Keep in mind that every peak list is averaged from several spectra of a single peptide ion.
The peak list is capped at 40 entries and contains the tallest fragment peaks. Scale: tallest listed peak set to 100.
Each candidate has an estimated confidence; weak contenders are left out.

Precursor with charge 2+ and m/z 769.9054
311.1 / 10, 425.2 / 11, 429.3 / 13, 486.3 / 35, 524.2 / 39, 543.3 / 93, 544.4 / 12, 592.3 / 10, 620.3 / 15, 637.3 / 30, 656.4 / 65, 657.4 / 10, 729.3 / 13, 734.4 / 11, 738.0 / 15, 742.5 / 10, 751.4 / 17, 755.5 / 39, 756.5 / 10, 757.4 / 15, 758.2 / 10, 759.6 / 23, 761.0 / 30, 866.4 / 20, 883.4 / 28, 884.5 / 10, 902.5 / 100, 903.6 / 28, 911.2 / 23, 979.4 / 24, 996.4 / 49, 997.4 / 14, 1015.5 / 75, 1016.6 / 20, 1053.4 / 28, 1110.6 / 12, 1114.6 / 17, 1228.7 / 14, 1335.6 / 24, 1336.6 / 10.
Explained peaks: 429.3 [y5], 486.3 [y6 +G], 543.3 [y7 +G], 656.4 [y8 +L], 755.5 [y9 +V], 902.5 [y10 +F], 1015.5 [y11 +I], 1114.6 [y12 +V], 1228.7 [y13 +N], 311.1 [b2 +M[Oxidation]Y], 425.2 [b3 +N], 524.2 [b4 +V], 637.3 [b5 +I], 883.4 [b7 +FV], 996.4 [b8 +L], 1053.4 [b9 +G], 1110.6 [b10 +G], 1335.6 [b13 +PGA], 620.3 [b5-NH3], 866.4 [b7-NH3], 979.4 [b8-NH3], 761.0 [parent-H2O^2], 544.4 [y7+i], 657.4 [y8+i], 756.5 [y9+i], 884.5 [b7+i], 903.6 [y10+i], 997.4 [b8+i], 1016.6 [y11+i], 1336.6 [b13+i]
Proposed peptides:
#1 M[Oxidation]YNVIFVLGGPGAGK	firm
PTMs: oxidation on M1 | Calculated monoisotopic mass: 1537.7963 Da | Share of listed intensity explained: 86% | Source protein: Uridylate kinase (SPCC1795.05c, O59771) | Protein positions: 1-15 | Species: Schizosaccharomyces pombe | Stretches of unproven order: M1-Y2, P11-A13, G14-K15

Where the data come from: Taxonomy: Schizosaccharomyces pombe. The spectra were recorded with CID fragmentation. Low-resolution MS/MS; allow 0.5 m/z on fragment masses.